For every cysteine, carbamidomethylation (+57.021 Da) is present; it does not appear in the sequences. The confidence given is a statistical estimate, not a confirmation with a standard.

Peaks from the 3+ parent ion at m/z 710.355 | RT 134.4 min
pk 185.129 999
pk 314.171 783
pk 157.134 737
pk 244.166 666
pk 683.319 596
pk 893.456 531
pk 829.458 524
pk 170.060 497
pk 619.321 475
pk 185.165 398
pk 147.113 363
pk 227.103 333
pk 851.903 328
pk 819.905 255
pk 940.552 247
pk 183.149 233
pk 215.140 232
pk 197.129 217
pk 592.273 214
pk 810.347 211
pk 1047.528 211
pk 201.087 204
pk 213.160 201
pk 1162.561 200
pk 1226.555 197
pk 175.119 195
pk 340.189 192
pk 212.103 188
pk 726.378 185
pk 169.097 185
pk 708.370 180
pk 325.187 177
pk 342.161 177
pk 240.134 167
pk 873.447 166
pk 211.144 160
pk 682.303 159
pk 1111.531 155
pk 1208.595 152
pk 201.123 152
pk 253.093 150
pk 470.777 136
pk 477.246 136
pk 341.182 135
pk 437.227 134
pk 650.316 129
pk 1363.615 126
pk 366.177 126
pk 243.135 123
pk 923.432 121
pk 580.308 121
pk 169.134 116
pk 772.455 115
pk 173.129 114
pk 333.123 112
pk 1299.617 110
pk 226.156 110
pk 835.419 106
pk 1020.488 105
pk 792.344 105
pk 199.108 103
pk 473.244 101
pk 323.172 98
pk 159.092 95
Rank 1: LAEIPELHDSMPLPYM(ox)TR (0.99)
Mods: oxidation on M16
Elemental formula: C94H149N23O29S2
Monoisotopic mass: 2128.0333 Da
Intensity explained: 49%
Bond coverage: 10 of 17
Protein: Acyl-coenzyme A oxidase acox-1.1 (acox-1.1, O62140)
Species: Caenorhabditis elegans
What each peak is:
| m/z | ion |
|---|---|
| 157.134 | a2 |
| 175.119 | y1 |
| 185.129 | b2 |
| 212.103 | y3^2 |
| 314.171 | b3 |
| 340.189 | internal EIP |
| 342.161 | y5^2 |
| 366.177 | internal LHD |
| 477.246 | internal PELH |
| 592.273 | internal PELHD |
| 619.321 | y5-CH4SO |
| 683.319 | y5 |
| 819.905 | y14-CH4SO^2 |
| 829.458 | y7-CH4SO |
| 851.903 | y14^2 |
| 893.456 | y7 |
| 1047.528 | y9-CH4SO |
| 1111.531 | y9 |
| 1162.561 | y10-CH4SO |
| 1226.555 | y10 |
| 1299.617 | y11-CH4SO |
| 1363.615 | y11 |
Probably mixed in: NPLNSTVFAASSPAATVASVPK [z=3] - y1 147.113, y2 244.166, b3 325.187, b7 726.378, y8 772.455, b8 873.447, y10 940.552

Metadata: Organisms in this study: Caenorhabditis elegans and Homo sapiens. The proteins were cleaved with trypsin. Precursors were fragmented using HCD; instrument: Q Exactive HF.